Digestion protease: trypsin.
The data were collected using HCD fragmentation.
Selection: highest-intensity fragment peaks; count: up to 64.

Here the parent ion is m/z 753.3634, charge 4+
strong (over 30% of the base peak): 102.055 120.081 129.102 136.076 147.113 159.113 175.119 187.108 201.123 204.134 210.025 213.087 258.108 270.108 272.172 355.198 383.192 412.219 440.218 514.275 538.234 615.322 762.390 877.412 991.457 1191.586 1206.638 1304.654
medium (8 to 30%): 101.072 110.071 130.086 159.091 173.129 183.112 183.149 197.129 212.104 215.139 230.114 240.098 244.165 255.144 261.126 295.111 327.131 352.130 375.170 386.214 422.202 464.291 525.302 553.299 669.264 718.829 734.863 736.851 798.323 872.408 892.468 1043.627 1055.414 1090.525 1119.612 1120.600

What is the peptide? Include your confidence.
M[+15.9949]LNYMEQEVIGPDGIITVNDFTQNPR (99%)

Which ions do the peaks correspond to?
120.081 [imm(F)], 991.457 [y_8], 136.076 [imm(Y)], 762.390 [y_6], 270.108 [internal-GPD], 1191.586 [y_10], 272.172 [y_2], 615.322 [y_5], 201.123 [internal-TV], 1304.654 [y_11], 102.055 [imm(E)], 538.234 [b_4], 175.119 [y_1], 877.412 [y_7], 383.192 [internal-IGPD], 213.087 [internal-PD], 514.275 [y_4], 258.108 [internal-EQ], 173.129 [internal-TV-CO], 295.111 [internal-YM], 1055.414 [b_8], 101.072 [imm(Q)], 261.126 [b_2], 386.214 [y_3], 1090.525 [y_9], 327.131 [internal-GPDG], 669.264 [b_5], 197.129 [b_2-CH4SO], 240.098 [internal-EQ-H2O], 798.323 [b_6], 230.114 [internal-TQ], 375.170 [b_3], 215.139 [internal-IT], 183.112 [internal-TV-H2O], 212.104 [internal-NP], 255.144 [y_2-NH3]

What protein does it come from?
Ropporin-1A (ROPN1, Q9HAT0), residues 183 to 208.